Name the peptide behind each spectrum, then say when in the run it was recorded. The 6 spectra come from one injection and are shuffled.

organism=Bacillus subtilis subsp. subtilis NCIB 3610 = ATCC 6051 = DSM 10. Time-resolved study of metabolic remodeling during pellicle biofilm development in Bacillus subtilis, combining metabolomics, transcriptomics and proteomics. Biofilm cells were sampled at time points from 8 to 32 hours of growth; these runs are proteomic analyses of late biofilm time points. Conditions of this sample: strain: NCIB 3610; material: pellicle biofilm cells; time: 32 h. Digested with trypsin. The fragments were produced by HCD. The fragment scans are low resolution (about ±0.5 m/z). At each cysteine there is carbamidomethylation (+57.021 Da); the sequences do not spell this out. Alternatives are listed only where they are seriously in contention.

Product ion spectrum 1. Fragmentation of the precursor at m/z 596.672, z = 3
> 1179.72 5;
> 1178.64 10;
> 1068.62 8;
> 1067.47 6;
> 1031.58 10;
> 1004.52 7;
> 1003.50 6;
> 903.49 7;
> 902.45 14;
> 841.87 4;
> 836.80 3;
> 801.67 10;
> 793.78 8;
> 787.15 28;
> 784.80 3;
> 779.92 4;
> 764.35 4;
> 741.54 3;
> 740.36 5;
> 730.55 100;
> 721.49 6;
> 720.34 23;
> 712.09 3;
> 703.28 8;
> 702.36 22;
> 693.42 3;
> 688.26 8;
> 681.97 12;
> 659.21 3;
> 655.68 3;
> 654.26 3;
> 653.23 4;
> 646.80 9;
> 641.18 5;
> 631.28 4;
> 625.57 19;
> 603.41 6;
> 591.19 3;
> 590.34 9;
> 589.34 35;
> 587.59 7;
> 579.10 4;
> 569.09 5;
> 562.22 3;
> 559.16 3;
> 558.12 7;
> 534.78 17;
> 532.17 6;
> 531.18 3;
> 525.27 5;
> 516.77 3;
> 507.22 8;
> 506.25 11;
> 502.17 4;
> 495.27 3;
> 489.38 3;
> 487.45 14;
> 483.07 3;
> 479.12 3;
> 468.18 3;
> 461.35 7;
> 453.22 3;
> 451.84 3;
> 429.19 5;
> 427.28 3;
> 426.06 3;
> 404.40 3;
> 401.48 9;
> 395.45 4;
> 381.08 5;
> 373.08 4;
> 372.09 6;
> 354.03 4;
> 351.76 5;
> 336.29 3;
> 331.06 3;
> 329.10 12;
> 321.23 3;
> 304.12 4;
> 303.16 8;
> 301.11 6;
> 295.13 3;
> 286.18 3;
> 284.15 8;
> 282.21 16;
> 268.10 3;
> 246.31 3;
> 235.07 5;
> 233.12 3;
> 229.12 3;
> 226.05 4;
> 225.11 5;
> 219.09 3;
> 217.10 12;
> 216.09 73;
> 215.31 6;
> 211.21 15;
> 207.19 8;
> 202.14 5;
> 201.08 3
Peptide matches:
  TNLPLAFETVIGAGTKR, 99%
Fragment annotation:
- b2, 216.09
- y2, 303.16
- b3, 329.10
- y8++, 401.48
- y9++, 451.84
- y4, 461.35
- y14+++, 487.45
- b10-H2O++, 534.78
- y6, 589.34
- y6 13C, 590.34
- y12++, 625.57
- y13++, 681.97
- y7, 702.36
- y7 13C, 703.28
- y14++, 730.55
- b7-NH3, 740.36
- b7-NH3 13C, 741.54
- y15++, 787.15
- y9, 902.45
- y9 13C, 903.49
- y10, 1031.58
- y11, 1178.64
- y11 13C, 1179.72
RT: 52.1 min

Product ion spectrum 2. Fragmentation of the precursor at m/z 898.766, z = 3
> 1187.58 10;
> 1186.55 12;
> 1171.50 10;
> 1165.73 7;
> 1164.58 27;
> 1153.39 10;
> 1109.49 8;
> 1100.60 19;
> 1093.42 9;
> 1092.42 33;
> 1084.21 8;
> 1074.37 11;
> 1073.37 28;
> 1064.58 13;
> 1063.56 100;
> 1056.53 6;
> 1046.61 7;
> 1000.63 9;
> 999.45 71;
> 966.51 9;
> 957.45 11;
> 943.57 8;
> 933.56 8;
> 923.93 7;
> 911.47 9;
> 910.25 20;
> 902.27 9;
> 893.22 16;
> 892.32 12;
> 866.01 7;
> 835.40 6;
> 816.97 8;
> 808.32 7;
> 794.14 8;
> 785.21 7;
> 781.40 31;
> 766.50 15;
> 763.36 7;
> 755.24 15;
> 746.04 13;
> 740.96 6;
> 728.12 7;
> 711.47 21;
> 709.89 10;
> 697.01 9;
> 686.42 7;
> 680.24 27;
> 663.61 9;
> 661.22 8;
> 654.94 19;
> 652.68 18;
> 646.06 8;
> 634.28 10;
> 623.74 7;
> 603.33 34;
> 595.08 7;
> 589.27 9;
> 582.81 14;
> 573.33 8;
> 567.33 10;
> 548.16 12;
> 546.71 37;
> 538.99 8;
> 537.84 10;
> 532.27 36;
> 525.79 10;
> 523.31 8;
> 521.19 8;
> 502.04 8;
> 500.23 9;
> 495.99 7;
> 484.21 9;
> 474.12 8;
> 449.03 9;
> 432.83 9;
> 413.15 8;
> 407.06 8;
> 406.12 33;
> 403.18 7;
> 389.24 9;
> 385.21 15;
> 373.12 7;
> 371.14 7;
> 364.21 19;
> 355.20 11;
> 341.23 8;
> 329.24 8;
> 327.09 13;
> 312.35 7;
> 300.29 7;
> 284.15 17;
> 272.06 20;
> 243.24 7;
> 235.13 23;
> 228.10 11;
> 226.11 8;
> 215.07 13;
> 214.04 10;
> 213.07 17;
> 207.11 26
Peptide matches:
  SFEINHNELSHLSLYEFIDSGSR, 99%
Fragment annotation:
- a2, 207.11
- b2, 235.13
- b3, 364.21
- y4, 406.12
- y4 13C, 407.06
- y5, 521.19
- b5-H2O, 573.33
- y6, 634.28
- b11++, 654.94
- b12++, 711.47
- b6, 728.12
- y7-H2O, 763.36
- y7, 781.40
- y8, 910.25
- b16++, 957.45
- y9, 1073.37
- y9 13C, 1074.37
- y19++, 1109.49
- b10, 1171.50
- y10, 1186.55
- y10 13C, 1187.58
RT: 53.3 min

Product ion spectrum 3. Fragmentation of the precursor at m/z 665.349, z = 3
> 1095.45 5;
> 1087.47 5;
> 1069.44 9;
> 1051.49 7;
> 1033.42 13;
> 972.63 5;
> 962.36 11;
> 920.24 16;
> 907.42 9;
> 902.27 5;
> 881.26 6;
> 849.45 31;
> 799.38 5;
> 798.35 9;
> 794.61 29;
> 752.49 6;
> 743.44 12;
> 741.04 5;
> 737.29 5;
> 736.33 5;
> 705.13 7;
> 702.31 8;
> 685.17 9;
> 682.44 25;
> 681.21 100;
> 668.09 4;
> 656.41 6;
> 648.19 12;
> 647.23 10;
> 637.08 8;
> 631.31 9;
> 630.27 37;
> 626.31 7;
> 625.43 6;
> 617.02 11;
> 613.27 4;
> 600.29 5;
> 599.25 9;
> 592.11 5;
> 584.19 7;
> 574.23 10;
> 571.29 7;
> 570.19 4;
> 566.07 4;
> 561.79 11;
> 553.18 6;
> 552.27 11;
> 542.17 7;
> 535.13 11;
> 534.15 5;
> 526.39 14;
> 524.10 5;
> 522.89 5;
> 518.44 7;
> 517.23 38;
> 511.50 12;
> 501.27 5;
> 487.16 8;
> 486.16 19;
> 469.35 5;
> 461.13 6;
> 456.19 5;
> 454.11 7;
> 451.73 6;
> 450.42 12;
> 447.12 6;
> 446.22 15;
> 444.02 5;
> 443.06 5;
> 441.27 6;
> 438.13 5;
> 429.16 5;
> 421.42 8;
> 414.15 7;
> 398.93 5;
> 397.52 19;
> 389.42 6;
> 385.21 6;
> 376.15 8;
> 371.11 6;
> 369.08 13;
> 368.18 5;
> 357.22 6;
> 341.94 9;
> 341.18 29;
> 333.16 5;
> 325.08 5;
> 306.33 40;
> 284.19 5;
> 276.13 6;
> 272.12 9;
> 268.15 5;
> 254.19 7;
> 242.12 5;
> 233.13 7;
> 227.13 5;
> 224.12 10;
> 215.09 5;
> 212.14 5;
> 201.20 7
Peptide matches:
  ISALGDQLTSTLIPYDMR, 99%
Fragment annotation:
- b2, 201.20
- b3, 272.12
- y2, 306.33
- y3, 421.42
- b9++, 450.42
- y10++, 599.25
- y5, 681.21
- y6, 794.61
- y7, 907.42
RT: 56.0 min

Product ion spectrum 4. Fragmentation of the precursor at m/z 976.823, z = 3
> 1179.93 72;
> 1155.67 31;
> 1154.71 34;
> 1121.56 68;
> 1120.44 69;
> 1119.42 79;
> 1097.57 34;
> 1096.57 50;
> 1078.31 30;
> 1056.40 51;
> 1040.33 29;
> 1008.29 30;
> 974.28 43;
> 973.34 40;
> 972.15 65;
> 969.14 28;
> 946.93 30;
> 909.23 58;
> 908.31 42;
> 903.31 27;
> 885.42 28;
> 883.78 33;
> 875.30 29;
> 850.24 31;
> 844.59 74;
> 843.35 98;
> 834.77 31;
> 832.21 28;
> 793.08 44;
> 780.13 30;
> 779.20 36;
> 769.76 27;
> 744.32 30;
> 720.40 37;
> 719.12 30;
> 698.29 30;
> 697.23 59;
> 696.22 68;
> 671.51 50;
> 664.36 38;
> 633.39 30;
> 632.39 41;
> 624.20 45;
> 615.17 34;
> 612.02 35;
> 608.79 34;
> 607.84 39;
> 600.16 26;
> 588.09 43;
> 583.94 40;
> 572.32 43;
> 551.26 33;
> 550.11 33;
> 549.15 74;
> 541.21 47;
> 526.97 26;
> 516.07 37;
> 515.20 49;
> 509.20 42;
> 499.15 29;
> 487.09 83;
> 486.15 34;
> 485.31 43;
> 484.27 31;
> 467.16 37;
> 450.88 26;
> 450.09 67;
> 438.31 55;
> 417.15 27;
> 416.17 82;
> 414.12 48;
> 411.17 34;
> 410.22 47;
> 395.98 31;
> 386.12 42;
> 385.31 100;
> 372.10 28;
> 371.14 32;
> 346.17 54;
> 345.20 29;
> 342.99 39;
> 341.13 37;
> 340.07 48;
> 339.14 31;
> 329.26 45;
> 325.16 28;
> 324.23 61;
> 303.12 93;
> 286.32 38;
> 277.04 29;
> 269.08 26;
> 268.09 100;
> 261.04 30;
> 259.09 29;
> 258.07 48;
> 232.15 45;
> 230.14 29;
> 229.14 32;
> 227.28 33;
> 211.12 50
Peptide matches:
  ILPILNADGSDSSILDNAFEFFVM[+15.9949]AGR, 99%
Fragment annotation:
- y2, 232.15
- y3, 303.12
- y4, 450.09
- y5, 549.15
- y5 13C, 550.11
- b6, 664.36
- y6, 696.22
- y7, 843.35
- y19++, 1040.33
- y9, 1119.42
- y9 13C, 1120.44
RT: 78.7 min

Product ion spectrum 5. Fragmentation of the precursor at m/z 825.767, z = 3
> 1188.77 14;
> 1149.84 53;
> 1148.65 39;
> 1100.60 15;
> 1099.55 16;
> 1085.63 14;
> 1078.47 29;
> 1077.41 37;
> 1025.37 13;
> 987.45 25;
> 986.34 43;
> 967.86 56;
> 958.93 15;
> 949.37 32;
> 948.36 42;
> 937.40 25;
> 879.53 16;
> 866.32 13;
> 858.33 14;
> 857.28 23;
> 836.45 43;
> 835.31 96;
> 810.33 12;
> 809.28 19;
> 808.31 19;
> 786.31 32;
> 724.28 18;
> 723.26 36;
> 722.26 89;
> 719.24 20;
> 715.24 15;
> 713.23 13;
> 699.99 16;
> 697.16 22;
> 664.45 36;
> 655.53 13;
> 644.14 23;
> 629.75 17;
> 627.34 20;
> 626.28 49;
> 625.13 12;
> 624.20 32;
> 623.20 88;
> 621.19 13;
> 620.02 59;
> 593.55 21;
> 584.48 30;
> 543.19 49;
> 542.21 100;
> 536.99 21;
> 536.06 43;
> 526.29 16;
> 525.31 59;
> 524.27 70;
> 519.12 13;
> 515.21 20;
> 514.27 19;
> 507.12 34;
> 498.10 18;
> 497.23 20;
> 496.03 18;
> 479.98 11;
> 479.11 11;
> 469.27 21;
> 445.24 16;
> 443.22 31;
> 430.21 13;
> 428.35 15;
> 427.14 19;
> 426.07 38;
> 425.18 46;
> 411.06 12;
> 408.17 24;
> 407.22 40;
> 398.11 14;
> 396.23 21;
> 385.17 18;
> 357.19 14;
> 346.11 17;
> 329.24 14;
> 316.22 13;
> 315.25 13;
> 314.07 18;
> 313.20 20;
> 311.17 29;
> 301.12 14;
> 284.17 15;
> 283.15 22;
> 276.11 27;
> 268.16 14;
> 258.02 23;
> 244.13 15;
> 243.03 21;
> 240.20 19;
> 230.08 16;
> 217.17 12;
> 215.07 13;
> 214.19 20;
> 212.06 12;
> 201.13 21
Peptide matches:
  AGTVNVPGIGAFTAAAELIVSEMEK, 99%
Fragment annotation:
- b3-H2O, 212.06
- b3, 230.08
- y2, 276.11
- b4, 329.24
- y3, 407.22
- b5-H2O, 425.18
- b5, 443.22
- y4-NH3, 519.12
- y4, 536.06
- b6, 542.21
- b6 13C, 543.19
- b13-H2O++, 584.48
- b13++, 593.55
- b14-H2O++, 620.02
- y5, 623.20
- y5 13C, 624.20
- b15++, 664.45
- b16++, 699.99
- y6, 722.26
- y6 13C, 723.26
- b9, 809.28
- b9 13C, 810.33
- y7, 835.31
- y7 13C, 836.45
- b10, 866.32
- b11, 937.40
- y8, 948.36
- y8 13C, 949.37
- y19++, 967.86
- y9, 1077.41
- y9 13C, 1078.47
- y10, 1148.65
RT: 81.7 min

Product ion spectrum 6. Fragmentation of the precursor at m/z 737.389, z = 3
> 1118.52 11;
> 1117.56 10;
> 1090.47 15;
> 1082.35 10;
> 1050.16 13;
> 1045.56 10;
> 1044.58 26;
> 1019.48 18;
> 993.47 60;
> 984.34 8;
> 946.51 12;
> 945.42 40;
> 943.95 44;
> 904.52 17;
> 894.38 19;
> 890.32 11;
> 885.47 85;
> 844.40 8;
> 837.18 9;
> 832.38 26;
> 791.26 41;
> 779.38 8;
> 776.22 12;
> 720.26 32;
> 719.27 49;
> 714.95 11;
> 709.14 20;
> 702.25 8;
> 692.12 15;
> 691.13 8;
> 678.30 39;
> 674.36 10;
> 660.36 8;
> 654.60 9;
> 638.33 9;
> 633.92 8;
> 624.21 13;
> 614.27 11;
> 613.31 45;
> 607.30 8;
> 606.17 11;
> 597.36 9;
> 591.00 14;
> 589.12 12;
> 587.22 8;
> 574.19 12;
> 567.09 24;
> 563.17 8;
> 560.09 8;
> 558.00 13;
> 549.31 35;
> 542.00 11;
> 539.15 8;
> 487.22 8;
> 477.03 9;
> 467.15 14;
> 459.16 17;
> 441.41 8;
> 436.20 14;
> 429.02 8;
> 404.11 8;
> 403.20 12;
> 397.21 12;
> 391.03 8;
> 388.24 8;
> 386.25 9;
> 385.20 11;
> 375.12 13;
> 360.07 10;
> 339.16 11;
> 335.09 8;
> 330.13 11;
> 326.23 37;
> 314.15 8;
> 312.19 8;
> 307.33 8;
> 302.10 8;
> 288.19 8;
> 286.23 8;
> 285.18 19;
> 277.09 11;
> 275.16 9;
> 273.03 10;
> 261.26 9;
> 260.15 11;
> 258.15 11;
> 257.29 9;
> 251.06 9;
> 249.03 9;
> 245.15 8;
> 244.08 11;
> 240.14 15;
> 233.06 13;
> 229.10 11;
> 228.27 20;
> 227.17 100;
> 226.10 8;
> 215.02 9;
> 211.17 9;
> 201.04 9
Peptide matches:
  [-17.0265]-QELIDHIIVFENYPLQQK, 99%
Fragment annotation:
- y2-NH3, 258.15
- y2, 275.16
- y5++, 307.33
- a3, 326.23
- y3-H2O, 385.20
- y3, 403.20
- b4, 467.15
- b10-H2O++, 587.22
- y5, 613.31
- y5 13C, 614.27
- b6-NH3, 702.25
- b6, 719.27
- b7, 832.38
- b15++, 904.52
- b8, 945.42
- b8 13C, 946.51
- y8, 1019.48
- b9, 1044.58
- b9 13C, 1045.56
- y17++, 1050.16
RT: 61.2 min